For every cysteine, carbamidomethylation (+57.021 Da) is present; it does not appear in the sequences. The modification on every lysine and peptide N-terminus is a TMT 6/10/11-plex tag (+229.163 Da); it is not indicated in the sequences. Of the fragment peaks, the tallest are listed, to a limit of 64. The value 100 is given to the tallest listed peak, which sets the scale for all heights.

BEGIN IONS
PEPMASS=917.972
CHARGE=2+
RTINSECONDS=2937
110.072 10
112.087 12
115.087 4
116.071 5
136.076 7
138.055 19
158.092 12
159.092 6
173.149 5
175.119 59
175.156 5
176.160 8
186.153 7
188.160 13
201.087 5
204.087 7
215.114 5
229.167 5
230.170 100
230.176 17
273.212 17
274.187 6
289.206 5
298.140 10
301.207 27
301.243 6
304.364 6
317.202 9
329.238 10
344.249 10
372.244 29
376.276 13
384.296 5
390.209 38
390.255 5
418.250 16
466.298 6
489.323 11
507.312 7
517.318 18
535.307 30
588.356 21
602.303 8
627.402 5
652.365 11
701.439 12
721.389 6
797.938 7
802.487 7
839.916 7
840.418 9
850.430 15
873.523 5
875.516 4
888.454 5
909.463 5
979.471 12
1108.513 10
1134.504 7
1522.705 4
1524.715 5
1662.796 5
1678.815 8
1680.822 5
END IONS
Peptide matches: {"STVALTAAGEAEDGTGR": 0.99}
Chemical formula: C72[13C]4H128N21[15N]O30
Theoretical neutral mass: 1833.9271 Da
Share of listed intensity explained: 45%
Protein match: Protein Shroom2 (SHROOM2, Q13796)
Taxon: Homo sapiens
Matched peaks: 112.087 [imm(R-NH3)]; 158.092 [y1-NH3]; 175.119 [y1]; 215.114 [y2-NH3]; 230.170 [whole tag]; 289.206 [a1]; 317.202 [b1]; 390.209 [y4]; 390.255 [a2]; 418.250 [b2]; 489.323 [a3]; 517.318 [b3]; 588.356 [b4]; 701.439 [b5]; 802.487 [b6]; 873.523 [b7]; 909.463 [prec-NH3^2+]; 1134.504 [y12]

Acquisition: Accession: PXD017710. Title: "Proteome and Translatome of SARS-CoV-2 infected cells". The sample was taken from Homo sapiens. Recorded for this sample: run type: fraction series; material: cells; fraction: 2. Digested with trypsin. Recorded with HCD fragmentation (instrument: Q Exactive HF).